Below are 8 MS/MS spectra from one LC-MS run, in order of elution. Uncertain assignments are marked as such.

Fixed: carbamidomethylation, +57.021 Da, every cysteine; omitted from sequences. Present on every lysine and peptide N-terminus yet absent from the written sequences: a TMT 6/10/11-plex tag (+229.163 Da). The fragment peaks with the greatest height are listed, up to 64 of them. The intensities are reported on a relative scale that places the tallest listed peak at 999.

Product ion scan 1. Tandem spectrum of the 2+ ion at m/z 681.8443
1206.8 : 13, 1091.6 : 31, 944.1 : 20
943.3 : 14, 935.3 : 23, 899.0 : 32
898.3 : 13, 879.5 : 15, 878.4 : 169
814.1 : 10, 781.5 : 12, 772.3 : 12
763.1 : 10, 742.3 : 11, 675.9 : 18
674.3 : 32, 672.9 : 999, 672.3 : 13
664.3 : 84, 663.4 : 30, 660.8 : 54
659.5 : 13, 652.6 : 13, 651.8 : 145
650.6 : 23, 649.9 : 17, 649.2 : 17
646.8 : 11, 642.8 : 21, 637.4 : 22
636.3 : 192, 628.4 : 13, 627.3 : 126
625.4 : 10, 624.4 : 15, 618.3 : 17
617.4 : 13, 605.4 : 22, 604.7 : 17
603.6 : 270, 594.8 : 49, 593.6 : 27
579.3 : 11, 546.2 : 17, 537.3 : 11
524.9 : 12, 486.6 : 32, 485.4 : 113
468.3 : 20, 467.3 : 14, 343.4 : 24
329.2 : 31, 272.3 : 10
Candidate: IMECDGRPR [80%]
Assignments:
1206.8 : 13 = n/a, 1091.6 : 31 = b7, 944.1 : 20 = n/a
943.3 : 14 = n/a, 935.3 : 23 = b6, 899.0 : 32 = n/a
898.3 : 13 = n/a, 879.5 : 15 = b5 isotope, 878.4 : 169 = b5
814.1 : 10 = n/a, 781.5 : 12 = n/a, 772.3 : 12 = n/a
763.1 : 10 = n/a, 742.3 : 11 = n/a, 675.9 : 18 = n/a
674.3 : 32 = n/a, 672.9 : 999 = precursor-18(2+), 672.3 : 13 = n/a
664.3 : 84 = n/a, 663.4 : 30 = n/a, 660.8 : 54 = n/a
659.5 : 13 = n/a, 652.6 : 13 = n/a, 651.8 : 145 = n/a
650.6 : 23 = n/a, 649.9 : 17 = n/a, 649.2 : 17 = n/a
646.8 : 11 = n/a, 642.8 : 21 = n/a, 637.4 : 22 = n/a
636.3 : 192 = n/a, 628.4 : 13 = n/a, 627.3 : 126 = n/a
625.4 : 10 = n/a, 624.4 : 15 = n/a, 618.3 : 17 = n/a
617.4 : 13 = n/a, 605.4 : 22 = n/a, 604.7 : 17 = b3 isotope
603.6 : 270 = b3, 594.8 : 49 = b8(2+), 593.6 : 27 = n/a
579.3 : 11 = n/a, 546.2 : 17 = n/a, 537.3 : 11 = n/a
524.9 : 12 = n/a, 486.6 : 32 = n/a, 485.4 : 113 = y4
468.3 : 20 = n/a, 467.3 : 14 = n/a, 343.4 : 24 = b1
329.2 : 31 = n/a, 272.3 : 10 = n/a

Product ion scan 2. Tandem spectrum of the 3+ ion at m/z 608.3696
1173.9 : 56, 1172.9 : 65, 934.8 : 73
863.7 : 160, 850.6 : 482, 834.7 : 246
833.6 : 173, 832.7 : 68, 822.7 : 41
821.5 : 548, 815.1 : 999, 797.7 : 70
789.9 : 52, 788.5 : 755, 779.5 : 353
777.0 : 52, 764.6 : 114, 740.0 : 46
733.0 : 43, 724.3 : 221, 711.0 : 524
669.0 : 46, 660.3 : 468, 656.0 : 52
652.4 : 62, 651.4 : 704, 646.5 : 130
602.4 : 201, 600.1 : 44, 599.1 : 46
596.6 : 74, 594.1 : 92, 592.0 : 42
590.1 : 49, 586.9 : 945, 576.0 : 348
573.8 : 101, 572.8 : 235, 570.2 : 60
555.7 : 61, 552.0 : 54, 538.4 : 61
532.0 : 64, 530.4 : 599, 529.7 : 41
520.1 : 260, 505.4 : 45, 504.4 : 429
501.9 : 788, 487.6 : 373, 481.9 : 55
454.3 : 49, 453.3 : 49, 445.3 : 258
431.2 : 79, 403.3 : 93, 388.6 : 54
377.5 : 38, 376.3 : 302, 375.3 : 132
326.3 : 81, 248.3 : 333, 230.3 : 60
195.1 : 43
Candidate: CKGPTGIFAGK [45%]
Assignments:
1173.9 : 56 = n/a, 1172.9 : 65 = n/a, 934.8 : 73 = n/a
863.7 : 160 = n/a, 850.6 : 482 = n/a, 834.7 : 246 = n/a
833.6 : 173 = n/a, 832.7 : 68 = n/a, 822.7 : 41 = y6 isotope
821.5 : 548 = y6, 815.1 : 999 = n/a, 797.7 : 70 = n/a
789.9 : 52 = n/a, 788.5 : 755 = n/a, 779.5 : 353 = n/a
777.0 : 52 = n/a, 764.6 : 114 = y5, 740.0 : 46 = n/a
733.0 : 43 = n/a, 724.3 : 221 = b10(2+), 711.0 : 524 = n/a
669.0 : 46 = n/a, 660.3 : 468 = b8(2+), 656.0 : 52 = n/a
652.4 : 62 = y4 isotope, 651.4 : 704 = y4, 646.5 : 130 = n/a
602.4 : 201 = precursor-18(3+), 600.1 : 44 = n/a, 599.1 : 46 = n/a
596.6 : 74 = n/a, 594.1 : 92 = n/a, 592.0 : 42 = n/a
590.1 : 49 = n/a, 586.9 : 945 = b7(2+), 576.0 : 348 = n/a
573.8 : 101 = n/a, 572.8 : 235 = n/a, 570.2 : 60 = n/a
555.7 : 61 = n/a, 552.0 : 54 = n/a, 538.4 : 61 = n/a
532.0 : 64 = n/a, 530.4 : 599 = b6(2+), 529.7 : 41 = n/a
520.1 : 260 = n/a, 505.4 : 45 = y3 isotope, 504.4 : 429 = y3
501.9 : 788 = b5(2+), 487.6 : 373 = n/a, 481.9 : 55 = n/a
454.3 : 49 = n/a, 453.3 : 49 = n/a, 445.3 : 258 = n/a
431.2 : 79 = n/a, 403.3 : 93 = n/a, 388.6 : 54 = n/a
377.5 : 38 = y1 isotope, 376.3 : 302 = y1, 375.3 : 132 = n/a
326.3 : 81 = y4(2+), 248.3 : 333 = n/a, 230.3 : 60 = n/a
195.1 : 43 = n/a

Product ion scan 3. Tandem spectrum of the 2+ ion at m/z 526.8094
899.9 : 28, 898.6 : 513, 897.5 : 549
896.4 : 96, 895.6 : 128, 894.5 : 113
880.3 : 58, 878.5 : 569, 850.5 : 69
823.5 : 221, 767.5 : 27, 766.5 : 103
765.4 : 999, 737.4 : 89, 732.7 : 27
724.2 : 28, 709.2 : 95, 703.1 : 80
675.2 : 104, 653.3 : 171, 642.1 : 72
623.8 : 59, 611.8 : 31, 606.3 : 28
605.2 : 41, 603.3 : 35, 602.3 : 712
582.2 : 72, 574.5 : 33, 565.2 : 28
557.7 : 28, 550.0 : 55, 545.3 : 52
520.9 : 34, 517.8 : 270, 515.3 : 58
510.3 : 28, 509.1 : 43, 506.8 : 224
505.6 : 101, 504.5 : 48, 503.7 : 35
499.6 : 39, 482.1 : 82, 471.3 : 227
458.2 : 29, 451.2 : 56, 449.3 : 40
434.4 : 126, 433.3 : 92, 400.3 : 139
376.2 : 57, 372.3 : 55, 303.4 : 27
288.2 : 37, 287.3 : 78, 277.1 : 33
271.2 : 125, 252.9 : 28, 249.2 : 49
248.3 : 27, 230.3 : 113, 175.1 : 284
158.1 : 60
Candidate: GLAMYLR [95%]
PTMs: only the fixed ones | Molecular formula: C45[13C]4H82N11[15N]O11S | Theoretical neutral mass: 1051.6051 Da | Source protein: HEAT repeat-containing protein 1 (PAPYR_595, A0ABQ8UVW5) | Residues: 398-404
Assignments:
899.9 : 28 = n/a, 898.6 : 513 = n/a, 897.5 : 549 = n/a
896.4 : 96 = n/a, 895.6 : 128 = n/a, 894.5 : 113 = n/a
880.3 : 58 = n/a, 878.5 : 569 = b6, 850.5 : 69 = a6
823.5 : 221 = n/a, 767.5 : 27 = n/a, 766.5 : 103 = n/a
765.4 : 999 = b5, 737.4 : 89 = a5, 732.7 : 27 = n/a
724.2 : 28 = n/a, 709.2 : 95 = n/a, 703.1 : 80 = n/a
675.2 : 104 = n/a, 653.3 : 171 = y5, 642.1 : 72 = n/a
623.8 : 59 = n/a, 611.8 : 31 = n/a, 606.3 : 28 = n/a
605.2 : 41 = n/a, 603.3 : 35 = b4 isotope, 602.3 : 712 = b4
582.2 : 72 = y4, 574.5 : 33 = n/a, 565.2 : 28 = y4-17
557.7 : 28 = n/a, 550.0 : 55 = n/a, 545.3 : 52 = n/a
520.9 : 34 = n/a, 517.8 : 270 = precursor-18(2+), 515.3 : 58 = n/a
510.3 : 28 = n/a, 509.1 : 43 = n/a, 506.8 : 224 = n/a
505.6 : 101 = n/a, 504.5 : 48 = n/a, 503.7 : 35 = n/a
499.6 : 39 = n/a, 482.1 : 82 = n/a, 471.3 : 227 = b3
458.2 : 29 = n/a, 451.2 : 56 = y3, 449.3 : 40 = n/a
434.4 : 126 = n/a, 433.3 : 92 = y3-18, 400.3 : 139 = b2
376.2 : 57 = n/a, 372.3 : 55 = a2, 303.4 : 27 = n/a
288.2 : 37 = n/a, 287.3 : 78 = b1, 277.1 : 33 = n/a
271.2 : 125 = y2-17, 252.9 : 28 = n/a, 249.2 : 49 = n/a
248.3 : 27 = n/a, 230.3 : 113 = n/a, 175.1 : 284 = y1
158.1 : 60 = y1-17

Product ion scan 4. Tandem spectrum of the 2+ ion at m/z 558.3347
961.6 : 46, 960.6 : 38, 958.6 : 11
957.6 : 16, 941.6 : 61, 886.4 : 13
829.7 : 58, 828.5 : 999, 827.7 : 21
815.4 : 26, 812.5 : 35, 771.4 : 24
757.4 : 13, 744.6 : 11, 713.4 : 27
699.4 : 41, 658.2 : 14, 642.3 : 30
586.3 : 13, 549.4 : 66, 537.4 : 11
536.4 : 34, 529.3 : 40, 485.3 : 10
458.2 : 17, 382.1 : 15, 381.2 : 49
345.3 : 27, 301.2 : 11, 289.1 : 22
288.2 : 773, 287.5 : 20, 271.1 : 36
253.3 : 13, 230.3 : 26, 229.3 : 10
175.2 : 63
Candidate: DLALADLR [90%]
PTMs: only the fixed ones | Molecular formula: C46[13C]4H87N12[15N]O15 | Theoretical neutral mass: 1114.6549 Da | Source protein: Uncharacterized protein (PAPYR_4690, A0ABQ8UJJ0) | Residues: 582-589
Assignments:
961.6 : 46 = n/a, 960.6 : 38 = n/a, 958.6 : 11 = n/a
957.6 : 16 = n/a, 941.6 : 61 = b7, 886.4 : 13 = n/a
829.7 : 58 = n/a, 828.5 : 999 = b6, 827.7 : 21 = n/a
815.4 : 26 = n/a, 812.5 : 35 = n/a, 771.4 : 24 = y7
757.4 : 13 = n/a, 744.6 : 11 = n/a, 713.4 : 27 = b5
699.4 : 41 = n/a, 658.2 : 14 = n/a, 642.3 : 30 = b4
586.3 : 13 = n/a, 549.4 : 66 = precursor-18(2+), 537.4 : 11 = n/a
536.4 : 34 = n/a, 529.3 : 40 = b3, 485.3 : 10 = n/a
458.2 : 17 = n/a, 382.1 : 15 = n/a, 381.2 : 49 = n/a
345.3 : 27 = b1, 301.2 : 11 = n/a, 289.1 : 22 = n/a
288.2 : 773 = y2, 287.5 : 20 = n/a, 271.1 : 36 = y2-17
253.3 : 13 = n/a, 230.3 : 26 = n/a, 229.3 : 10 = n/a
175.2 : 63 = y1

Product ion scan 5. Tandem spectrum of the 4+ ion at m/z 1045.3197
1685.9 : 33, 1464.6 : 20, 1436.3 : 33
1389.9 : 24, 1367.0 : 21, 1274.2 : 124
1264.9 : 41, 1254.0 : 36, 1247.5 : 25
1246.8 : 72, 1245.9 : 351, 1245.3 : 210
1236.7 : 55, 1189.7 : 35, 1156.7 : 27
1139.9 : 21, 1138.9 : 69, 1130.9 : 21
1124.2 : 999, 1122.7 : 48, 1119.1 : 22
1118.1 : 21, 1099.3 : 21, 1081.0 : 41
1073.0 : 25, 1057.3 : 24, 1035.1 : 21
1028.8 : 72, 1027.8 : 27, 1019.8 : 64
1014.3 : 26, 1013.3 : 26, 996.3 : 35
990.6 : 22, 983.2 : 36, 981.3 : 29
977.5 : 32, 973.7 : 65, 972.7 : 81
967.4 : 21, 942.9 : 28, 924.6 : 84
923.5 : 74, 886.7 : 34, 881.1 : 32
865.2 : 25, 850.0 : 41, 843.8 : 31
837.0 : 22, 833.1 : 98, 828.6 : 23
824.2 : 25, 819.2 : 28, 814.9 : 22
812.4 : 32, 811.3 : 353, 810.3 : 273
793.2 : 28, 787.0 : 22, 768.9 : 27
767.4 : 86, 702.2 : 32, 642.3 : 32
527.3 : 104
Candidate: GMVEIGYFGRPEVPALESLTLGPSLAAAAQLPADPAALR [90%]
PTMs: only the fixed ones | Molecular formula: C186[13C]4H306N47[15N]O55S | Theoretical neutral mass: 4177.2448 Da | Source protein: Dead deah box helicase (PAPYR_3135, A0ABQ8UQE9) | Residues: 1508-1546
Assignments:
1685.9 : 33 = n/a, 1464.6 : 20 = n/a, 1436.3 : 33 = n/a
1389.9 : 24 = n/a, 1367.0 : 21 = n/a, 1274.2 : 124 = b22(2+)
1264.9 : 41 = n/a, 1254.0 : 36 = n/a, 1247.5 : 25 = n/a
1246.8 : 72 = n/a, 1245.9 : 351 = n/a, 1245.3 : 210 = b21(2+)
1236.7 : 55 = n/a, 1189.7 : 35 = n/a, 1156.7 : 27 = n/a
1139.9 : 21 = n/a, 1138.9 : 69 = n/a, 1130.9 : 21 = n/a
1124.2 : 999 = n/a, 1122.7 : 48 = y11, 1119.1 : 22 = n/a
1118.1 : 21 = n/a, 1099.3 : 21 = n/a, 1081.0 : 41 = n/a
1073.0 : 25 = n/a, 1057.3 : 24 = n/a, 1035.1 : 21 = n/a
1028.8 : 72 = n/a, 1027.8 : 27 = n/a, 1019.8 : 64 = n/a
1014.3 : 26 = n/a, 1013.3 : 26 = n/a, 996.3 : 35 = n/a
990.6 : 22 = n/a, 983.2 : 36 = n/a, 981.3 : 29 = n/a
977.5 : 32 = n/a, 973.7 : 65 = n/a, 972.7 : 81 = n/a
967.4 : 21 = n/a, 942.9 : 28 = n/a, 924.6 : 84 = n/a
923.5 : 74 = y9, 886.7 : 34 = n/a, 881.1 : 32 = n/a
865.2 : 25 = n/a, 850.0 : 41 = n/a, 843.8 : 31 = n/a
837.0 : 22 = n/a, 833.1 : 98 = b13(2+), 828.6 : 23 = n/a
824.2 : 25 = n/a, 819.2 : 28 = n/a, 814.9 : 22 = n/a
812.4 : 32 = n/a, 811.3 : 353 = n/a, 810.3 : 273 = y8
793.2 : 28 = n/a, 787.0 : 22 = n/a, 768.9 : 27 = n/a
767.4 : 86 = n/a, 702.2 : 32 = n/a, 642.3 : 32 = y6
527.3 : 104 = y5

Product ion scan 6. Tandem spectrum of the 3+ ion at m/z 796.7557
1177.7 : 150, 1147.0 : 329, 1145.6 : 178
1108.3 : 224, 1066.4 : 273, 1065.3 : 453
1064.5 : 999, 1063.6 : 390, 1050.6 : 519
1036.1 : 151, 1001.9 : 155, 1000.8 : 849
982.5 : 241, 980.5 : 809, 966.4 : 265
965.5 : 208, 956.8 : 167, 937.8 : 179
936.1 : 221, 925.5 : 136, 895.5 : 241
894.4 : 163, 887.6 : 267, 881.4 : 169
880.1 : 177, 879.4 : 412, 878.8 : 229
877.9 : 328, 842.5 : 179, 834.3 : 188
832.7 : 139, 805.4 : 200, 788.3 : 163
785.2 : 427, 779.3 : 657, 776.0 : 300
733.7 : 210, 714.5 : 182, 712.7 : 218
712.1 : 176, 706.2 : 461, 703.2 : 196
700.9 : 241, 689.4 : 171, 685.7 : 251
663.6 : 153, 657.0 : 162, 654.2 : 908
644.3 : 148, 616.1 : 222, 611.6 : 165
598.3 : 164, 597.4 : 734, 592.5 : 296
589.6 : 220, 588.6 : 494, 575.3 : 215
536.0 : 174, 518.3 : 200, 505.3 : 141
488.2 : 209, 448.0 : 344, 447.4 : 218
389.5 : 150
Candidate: LPMFSFGTTIVDAYQVVDR [80%]
Assignments:
1177.7 : 150 = y10, 1147.0 : 329 = n/a, 1145.6 : 178 = n/a
1108.3 : 224 = n/a, 1066.4 : 273 = n/a, 1065.3 : 453 = n/a
1064.5 : 999 = y9, 1063.6 : 390 = n/a, 1050.6 : 519 = b17(2+)
1036.1 : 151 = n/a, 1001.9 : 155 = n/a, 1000.8 : 849 = b16(2+)
982.5 : 241 = n/a, 980.5 : 809 = n/a, 966.4 : 265 = n/a
965.5 : 208 = y8, 956.8 : 167 = n/a, 937.8 : 179 = n/a
936.1 : 221 = n/a, 925.5 : 136 = n/a, 895.5 : 241 = n/a
894.4 : 163 = n/a, 887.6 : 267 = n/a, 881.4 : 169 = n/a
880.1 : 177 = n/a, 879.4 : 412 = n/a, 878.8 : 229 = n/a
877.9 : 328 = b14-18(2+), 842.5 : 179 = n/a, 834.3 : 188 = n/a
832.7 : 139 = n/a, 805.4 : 200 = b5 or b13(2+), 788.3 : 163 = n/a
785.2 : 427 = n/a, 779.3 : 657 = y6, 776.0 : 300 = n/a
733.7 : 210 = n/a, 714.5 : 182 = n/a, 712.7 : 218 = b11(2+)
712.1 : 176 = n/a, 706.2 : 461 = n/a, 703.2 : 196 = n/a
700.9 : 241 = n/a, 689.4 : 171 = n/a, 685.7 : 251 = n/a
663.6 : 153 = n/a, 657.0 : 162 = n/a, 654.2 : 908 = n/a
644.3 : 148 = n/a, 616.1 : 222 = n/a, 611.6 : 165 = n/a
598.3 : 164 = n/a, 597.4 : 734 = b9-18(2+), 592.5 : 296 = n/a
589.6 : 220 = n/a, 588.6 : 494 = n/a, 575.3 : 215 = n/a
536.0 : 174 = n/a, 518.3 : 200 = n/a, 505.3 : 141 = n/a
488.2 : 209 = y4, 448.0 : 344 = n/a, 447.4 : 218 = n/a
389.5 : 150 = n/a

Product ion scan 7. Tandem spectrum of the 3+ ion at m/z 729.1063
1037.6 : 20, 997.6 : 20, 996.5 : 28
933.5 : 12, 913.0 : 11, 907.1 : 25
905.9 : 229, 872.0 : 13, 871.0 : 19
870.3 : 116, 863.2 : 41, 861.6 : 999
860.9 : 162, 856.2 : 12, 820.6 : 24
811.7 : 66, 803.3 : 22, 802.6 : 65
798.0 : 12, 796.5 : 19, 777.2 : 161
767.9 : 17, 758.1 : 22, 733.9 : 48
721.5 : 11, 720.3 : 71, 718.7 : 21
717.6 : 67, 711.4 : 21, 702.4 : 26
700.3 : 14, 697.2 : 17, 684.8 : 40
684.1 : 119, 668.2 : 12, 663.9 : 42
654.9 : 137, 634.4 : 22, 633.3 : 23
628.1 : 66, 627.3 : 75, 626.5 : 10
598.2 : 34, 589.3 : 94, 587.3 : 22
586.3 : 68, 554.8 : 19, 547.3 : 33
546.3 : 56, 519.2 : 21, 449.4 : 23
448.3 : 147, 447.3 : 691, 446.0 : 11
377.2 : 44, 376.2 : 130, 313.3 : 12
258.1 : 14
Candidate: GWIPLTVQELVSSVAK [99%]
PTMs: only the fixed ones | Molecular formula: C96[13C]8H171N21[15N]2O27 | Theoretical neutral mass: 2184.2924 Da | Source protein: 1-alkyl-2-acetylglycerophosphocholine esterase (PAPYR_4574, A0ABQ8UPR0) | Residues: 323-338
Assignments:
1037.6 : 20 = n/a, 997.6 : 20 = b7 isotope, 996.5 : 28 = b7
933.5 : 12 = n/a, 913.0 : 11 = n/a, 907.1 : 25 = n/a
905.9 : 229 = b15(2+), 872.0 : 13 = n/a, 871.0 : 19 = n/a
870.3 : 116 = b14(2+), 863.2 : 41 = n/a, 861.6 : 999 = n/a
860.9 : 162 = b14-18(2+), 856.2 : 12 = n/a, 820.6 : 24 = b13(2+)
811.7 : 66 = n/a, 803.3 : 22 = n/a, 802.6 : 65 = n/a
798.0 : 12 = n/a, 796.5 : 19 = n/a, 777.2 : 161 = b12(2+)
767.9 : 17 = n/a, 758.1 : 22 = n/a, 733.9 : 48 = n/a
721.5 : 11 = y5 isotope, 720.3 : 71 = y5, 718.7 : 21 = n/a
717.6 : 67 = n/a, 711.4 : 21 = n/a, 702.4 : 26 = y5-18
700.3 : 14 = n/a, 697.2 : 17 = n/a, 684.8 : 40 = n/a
684.1 : 119 = b10(2+), 668.2 : 12 = n/a, 663.9 : 42 = n/a
654.9 : 137 = n/a, 634.4 : 22 = n/a, 633.3 : 23 = y4
628.1 : 66 = n/a, 627.3 : 75 = b9(2+), 626.5 : 10 = n/a
598.2 : 34 = n/a, 589.3 : 94 = n/a, 587.3 : 22 = b3 isotope
586.3 : 68 = b3, 554.8 : 19 = n/a, 547.3 : 33 = n/a
546.3 : 56 = y3, 519.2 : 21 = n/a, 449.4 : 23 = n/a
448.3 : 147 = y2 isotope, 447.3 : 691 = y2, 446.0 : 11 = n/a
377.2 : 44 = y1 isotope, 376.2 : 130 = y1, 313.3 : 12 = n/a
258.1 : 14 = n/a

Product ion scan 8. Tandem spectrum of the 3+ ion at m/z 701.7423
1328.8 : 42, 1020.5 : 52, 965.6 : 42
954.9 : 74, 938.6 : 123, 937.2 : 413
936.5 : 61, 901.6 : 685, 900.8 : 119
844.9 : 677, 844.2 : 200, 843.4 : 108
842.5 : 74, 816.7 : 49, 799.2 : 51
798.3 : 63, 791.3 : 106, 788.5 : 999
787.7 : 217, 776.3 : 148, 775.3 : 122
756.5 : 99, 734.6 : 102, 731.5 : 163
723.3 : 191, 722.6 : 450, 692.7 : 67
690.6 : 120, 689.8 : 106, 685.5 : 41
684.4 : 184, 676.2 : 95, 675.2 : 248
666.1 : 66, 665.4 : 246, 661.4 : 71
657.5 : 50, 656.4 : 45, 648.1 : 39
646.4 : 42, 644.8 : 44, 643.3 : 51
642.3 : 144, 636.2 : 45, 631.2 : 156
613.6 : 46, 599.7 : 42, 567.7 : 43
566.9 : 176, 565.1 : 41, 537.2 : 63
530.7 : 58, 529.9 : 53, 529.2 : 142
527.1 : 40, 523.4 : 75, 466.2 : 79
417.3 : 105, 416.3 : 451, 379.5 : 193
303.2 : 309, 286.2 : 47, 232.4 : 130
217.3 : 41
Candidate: VPM[+15.9949]TTPFLESLLLLAGR [90%]
PTMs: oxidation on M3 | Molecular formula: C94[13C]4H164N21[15N]O26S | Theoretical neutral mass: 2102.2012 Da | Source protein: F-box domain-containing protein (PAPYR_1809, A0ABQ8UY73) | Residues: 1730-1746
Assignments:
1328.8 : 42 = y12, 1020.5 : 52 = n/a, 965.6 : 42 = n/a
954.9 : 74 = n/a, 938.6 : 123 = n/a, 937.2 : 413 = n/a
936.5 : 61 = b15(2+), 901.6 : 685 = n/a, 900.8 : 119 = b14(2+)
844.9 : 677 = b13(2+), 844.2 : 200 = n/a, 843.4 : 108 = n/a
842.5 : 74 = y8, 816.7 : 49 = n/a, 799.2 : 51 = n/a
798.3 : 63 = n/a, 791.3 : 106 = n/a, 788.5 : 999 = n/a
787.7 : 217 = n/a, 776.3 : 148 = n/a, 775.3 : 122 = b5
756.5 : 99 = n/a, 734.6 : 102 = n/a, 731.5 : 163 = b11(2+)
723.3 : 191 = n/a, 722.6 : 450 = b11-18(2+), 692.7 : 67 = n/a
690.6 : 120 = n/a, 689.8 : 106 = n/a, 685.5 : 41 = n/a
684.4 : 184 = n/a, 676.2 : 95 = n/a, 675.2 : 248 = b10(2+)
666.1 : 66 = n/a, 665.4 : 246 = y12(2+), 661.4 : 71 = n/a
657.5 : 50 = n/a, 656.4 : 45 = n/a, 648.1 : 39 = n/a
646.4 : 42 = n/a, 644.8 : 44 = n/a, 643.3 : 51 = y6 isotope
642.3 : 144 = y6, 636.2 : 45 = n/a, 631.2 : 156 = b9(2+)
613.6 : 46 = n/a, 599.7 : 42 = n/a, 567.7 : 43 = n/a
566.9 : 176 = b8(2+), 565.1 : 41 = n/a, 537.2 : 63 = n/a
530.7 : 58 = n/a, 529.9 : 53 = n/a, 529.2 : 142 = y5
527.1 : 40 = n/a, 523.4 : 75 = n/a, 466.2 : 79 = n/a
417.3 : 105 = y4 isotope, 416.3 : 451 = y4, 379.5 : 193 = n/a
303.2 : 309 = y3, 286.2 : 47 = y3-17, 232.4 : 130 = y2
217.3 : 41 = n/a

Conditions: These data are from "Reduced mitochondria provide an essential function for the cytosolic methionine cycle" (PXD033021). The sample was obtained from Paratrimastix pyriformis. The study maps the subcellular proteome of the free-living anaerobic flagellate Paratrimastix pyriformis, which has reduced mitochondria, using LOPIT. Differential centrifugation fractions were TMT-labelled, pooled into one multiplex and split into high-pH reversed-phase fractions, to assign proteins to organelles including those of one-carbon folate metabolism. Sample details: material: cells; tmt channels: differential centrifugation subcellular fractions (LOPIT). Protein digestion was performed with trypsin. The peptide ions were fragmented by CID; the mass spectrometer was Orbitrap Fusion. Low-resolution MS/MS; allow 0.5 m/z on fragment masses.